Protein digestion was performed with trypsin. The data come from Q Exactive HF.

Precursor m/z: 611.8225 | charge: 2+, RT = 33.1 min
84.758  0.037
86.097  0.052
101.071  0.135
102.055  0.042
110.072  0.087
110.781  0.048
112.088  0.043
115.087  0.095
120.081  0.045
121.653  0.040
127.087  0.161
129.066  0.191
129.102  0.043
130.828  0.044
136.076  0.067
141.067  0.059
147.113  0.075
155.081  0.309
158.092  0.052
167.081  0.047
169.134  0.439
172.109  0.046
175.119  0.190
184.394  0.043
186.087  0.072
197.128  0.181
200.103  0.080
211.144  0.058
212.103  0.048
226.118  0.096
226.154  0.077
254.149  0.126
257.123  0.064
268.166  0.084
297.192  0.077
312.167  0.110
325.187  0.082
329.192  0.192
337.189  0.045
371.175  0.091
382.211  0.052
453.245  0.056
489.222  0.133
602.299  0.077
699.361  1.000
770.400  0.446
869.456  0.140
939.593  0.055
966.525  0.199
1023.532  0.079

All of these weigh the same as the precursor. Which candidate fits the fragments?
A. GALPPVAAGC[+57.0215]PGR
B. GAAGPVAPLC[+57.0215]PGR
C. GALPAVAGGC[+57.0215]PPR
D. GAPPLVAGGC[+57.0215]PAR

B fits best. Totals of matched b and y ions: 4 for A, 13 for B, 2 for C and 3 for D.

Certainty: very strong
Identified fragments: 699.361 (y6+) | 770.400 (y7+) | 169.134 (PV-CO internal) | 155.081 (GP internal) | 966.525 (y9+) | 329.192 (y3+) | 129.066 (b2+) | 175.119 (y1+) | 197.128 (PV internal) | 127.087 (GP-CO internal) | 869.456 (y8+) | 101.071 (a2+) | 489.222 (y4+) | 254.149 (GPV internal) | 312.167 (y3-NH3+) | 226.118 (AGP internal) | 371.175 (PLC[+57.0215] internal) | 268.166 (PVA internal) | 325.187 (AGPV internal) | 200.103 (b3+) | 1023.532 (y10+) | 602.299 (y5+) | 257.123 (b4+) | 211.144 (PL internal) | 453.245 (b6+) | 158.092 (y1-NH3+) | 86.097 (imm(L/I)) | 172.109 (a3+) | 112.088 (imm(R-NH3))